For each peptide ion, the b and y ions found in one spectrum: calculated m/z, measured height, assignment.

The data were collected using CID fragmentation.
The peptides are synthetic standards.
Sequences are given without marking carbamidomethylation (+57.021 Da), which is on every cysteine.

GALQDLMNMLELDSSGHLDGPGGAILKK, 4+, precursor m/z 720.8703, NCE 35
> (242.150,8) (b3)
> (356.885,3) (y11³⁺)
> (370.208,3) (b4)
> (420.769,8) (y9²⁺)
> (479.600,3) (y15³⁺)
> (485.235,3) (b5)
> (555.637,4) (y17³⁺)
> (598.320,10) (b6)
> (603.354,3) (y12²⁺)
> (631.864,3) (y13²⁺)
> (636.346,5) (y19³⁺)
> (675.380,5) (y14²⁺)
> (680.026,11) (y20³⁺)
> (729.360,3) (b7)
> (761.721,48) (y22³⁺)
> (776.410,26) (y16²⁺)
> (799.415,26) (y23³⁺)
> (832.952,36) (y17²⁺)
> (840.530,5) (y9)
> (843.403,3) (b8)
> (880.444,100) (y25³⁺)
> (897.473,40) (y18²⁺)
> (906.916,4) (b17²⁺)
> (912.123,3) (b27³⁺)
> (918.138,25) (y26³⁺)
> (954.015,26) (y19²⁺)
> (955.557,11) (y10)
> (974.443,3) (b9)
> (1019.536,7) (y20²⁺)
> (1020.972,4) (b19²⁺)
> (1076.557,11) (y21²⁺)
> (1142.077,5) (y22²⁺)
> (1198.619,1) (y23²⁺)
> (1216.570,1) (b11)
> (1256.133,1) (y24²⁺)

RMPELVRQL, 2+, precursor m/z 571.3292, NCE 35
> (260.160,3) (y2)
> (288.149,4) (b2)
> (416.262,1) (y3)
> (427.758,6) (y7²⁺)
> (441.753,25) (b7²⁺)
> (505.782,10) (b8²⁺)
> (515.330,100) (y4)
> (627.328,8) (b5)
> (628.414,12) (y5)
> (726.397,11) (b6)
> (854.509,17) (y7)
> (882.498,1) (b7)
> (985.550,8) (y8)

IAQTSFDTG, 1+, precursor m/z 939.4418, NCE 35
> (313.187,2) (b3)
> (414.235,8) (b4)
> (439.182,2) (y4)
> (501.267,12) (b5)
> (526.214,3) (y5)
> (627.262,14) (y6)
> (648.335,24) (b6)
> (755.321,19) (y7)
> (763.362,57) (b7)
> (826.358,2) (y8)
> (864.410,100) (b8)

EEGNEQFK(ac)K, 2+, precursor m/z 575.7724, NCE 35
> (259.092,9) (b2)
> (316.114,1) (b3)
> (317.218,58) (y2)
> (361.198,1) (y5²⁺)
> (418.219,12) (y6²⁺)
> (430.157,9) (b4)
> (446.730,41) (y7²⁺)
> (464.287,100) (y3)
> (502.720,4) (b8²⁺)
> (511.251,15) (y8²⁺)
> (559.199,17) (b5)
> (592.345,88) (y4)
> (687.258,5) (b6)
> (721.388,50) (y5)
> (834.326,16) (b7)
> (835.431,10) (y6)
> (892.452,38) (y7)
> (1004.432,20) (b8)
> (1021.495,2) (y8)

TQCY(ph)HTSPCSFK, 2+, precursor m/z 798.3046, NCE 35
> (230.114,3) (b2)
> (294.181,4) (y2)
> (363.168,3) (y6²⁺)
> (381.213,13) (y3)
> (390.144,6) (b3)
> (413.692,2) (y7²⁺)
> (482.221,2) (y8²⁺)
> (541.244,9) (y4)
> (603.736,4) (y9²⁺)
> (608.202,2) (b9²⁺)
> (633.174,6) (b4)
> (638.297,100) (y5)
> (651.718,3) (b10²⁺)
> (683.751,60) (y10²⁺)
> (725.329,53) (y6)
> (747.781,2) (y11²⁺)
> (770.233,27) (b5)
> (826.376,39) (y7)
> (871.280,26) (b6)
> (958.312,43) (b7)
> (963.435,36) (y8)
> (1055.365,2) (b8)
> (1206.465,19) (y9)
> (1215.396,12) (b9)
> (1302.428,3) (b10)
> (1366.496,25) (y10)
> (1449.496,8) (b11)